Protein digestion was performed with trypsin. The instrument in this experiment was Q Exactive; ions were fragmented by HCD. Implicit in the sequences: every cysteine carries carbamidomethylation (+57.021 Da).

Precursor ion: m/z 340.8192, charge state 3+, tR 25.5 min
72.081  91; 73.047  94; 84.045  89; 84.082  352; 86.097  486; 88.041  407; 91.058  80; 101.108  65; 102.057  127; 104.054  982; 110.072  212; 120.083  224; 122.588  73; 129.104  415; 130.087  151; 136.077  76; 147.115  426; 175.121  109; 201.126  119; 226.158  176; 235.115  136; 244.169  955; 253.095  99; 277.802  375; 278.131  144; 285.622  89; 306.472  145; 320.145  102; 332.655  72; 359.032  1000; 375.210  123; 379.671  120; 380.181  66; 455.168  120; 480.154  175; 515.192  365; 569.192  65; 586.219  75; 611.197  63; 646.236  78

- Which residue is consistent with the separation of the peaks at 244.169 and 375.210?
  The distance between the peaks is 131.041, which fits the residue mass of methionine (M), 131.040.

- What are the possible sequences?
  DFHDMMPK (firm)

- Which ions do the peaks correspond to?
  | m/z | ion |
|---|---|
| 84.082 | imm K-NH3 |
| 88.041 | a1+ |
| 101.108 | imm K |
| 104.054 | imm M |
| 110.072 | imm H |
| 120.083 | imm F |
| 122.588 | y2++ |
| 129.104 | y1-H2O+ |
| 130.087 | y1-NH3+ |
| 147.115 | y1+ |
| 226.158 | y2-H2O+ |
| 244.169 | y2+ |
| 253.095 | internal-HD |
| 375.210 | y3+ |
| 379.671 | y6++ |
| 515.192 | b4+ |
| 646.236 | b5+ |

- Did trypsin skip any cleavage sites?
  Zero missed sites.

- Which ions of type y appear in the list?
  y1, y2, y3 and y6.